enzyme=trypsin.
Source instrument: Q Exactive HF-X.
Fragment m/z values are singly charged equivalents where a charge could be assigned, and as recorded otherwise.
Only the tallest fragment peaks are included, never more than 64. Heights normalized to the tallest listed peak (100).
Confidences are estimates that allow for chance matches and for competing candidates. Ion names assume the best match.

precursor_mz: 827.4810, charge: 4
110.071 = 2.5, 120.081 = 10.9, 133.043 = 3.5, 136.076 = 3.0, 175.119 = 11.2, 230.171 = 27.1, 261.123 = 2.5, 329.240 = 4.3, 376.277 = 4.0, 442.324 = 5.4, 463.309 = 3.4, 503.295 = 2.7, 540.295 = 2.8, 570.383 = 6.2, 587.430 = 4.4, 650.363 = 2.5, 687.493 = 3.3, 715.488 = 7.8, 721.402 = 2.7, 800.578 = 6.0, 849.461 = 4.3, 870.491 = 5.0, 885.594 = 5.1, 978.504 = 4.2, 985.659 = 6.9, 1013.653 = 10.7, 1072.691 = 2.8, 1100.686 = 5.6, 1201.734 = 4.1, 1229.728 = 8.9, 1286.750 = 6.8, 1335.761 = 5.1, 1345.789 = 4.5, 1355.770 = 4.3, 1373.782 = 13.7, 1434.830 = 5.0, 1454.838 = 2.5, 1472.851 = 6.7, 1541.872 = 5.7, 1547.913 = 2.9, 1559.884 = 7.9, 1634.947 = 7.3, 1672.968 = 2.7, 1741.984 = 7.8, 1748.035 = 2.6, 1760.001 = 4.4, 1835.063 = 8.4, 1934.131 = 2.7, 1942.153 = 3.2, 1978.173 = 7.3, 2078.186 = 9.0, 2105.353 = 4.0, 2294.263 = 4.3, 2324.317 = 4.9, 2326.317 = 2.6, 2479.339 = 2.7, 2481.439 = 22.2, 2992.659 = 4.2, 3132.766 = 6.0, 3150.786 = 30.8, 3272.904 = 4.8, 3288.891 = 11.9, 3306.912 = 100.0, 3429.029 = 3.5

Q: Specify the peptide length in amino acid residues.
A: Number of residues: 25.

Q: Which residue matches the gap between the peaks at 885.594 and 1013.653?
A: The interval measures 128.059 and matches glutamine (Q), residue mass 128.059.

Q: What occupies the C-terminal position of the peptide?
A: It is arginine (R).

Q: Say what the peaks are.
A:
* 175.12 = y1
* 503.30 = y5
* 650.36 = y6
* 721.40 = y7
* 849.46 = y8
* 978.50 = y9
* 1335.76 = y10
* 1434.83 = y11
* 1547.91 = y12
* 1634.95 = y13
* 1748.04 = y14
* 1835.06 = y15
* 1934.13 = y16
* 2078.19 = y18
* 2294.26 = y20
* 2479.34 = y22
* 587.43 = b1
* 715.49 = b2
* 885.59 = b4
* 1013.65 = b5
* 1100.69 = b6
* 1229.73 = b7
* 1286.75 = b8
* 1373.78 = b9
* 1472.85 = b10
* 1559.88 = b11
* 1672.97 = b12
* 1760.00 = b13
* 1355.77 = b9-H2O
* 1454.84 = b10-H2O
* 1541.87 = b11-H2O
* 1741.98 = b13-H2O
* 687.49 = a2
* 800.58 = a3
* 985.66 = a5
* 1072.69 = a6
* 1201.73 = a7
* 1345.79 = a9
* 3306.91 = parent
* 120.08 = immonium F
* 230.17 = intact tag

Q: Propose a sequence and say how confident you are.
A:
1. (tmt)-K(tmt)QLGQSEGSVSLSLVK(tmt)EQAFGGLTR: very strong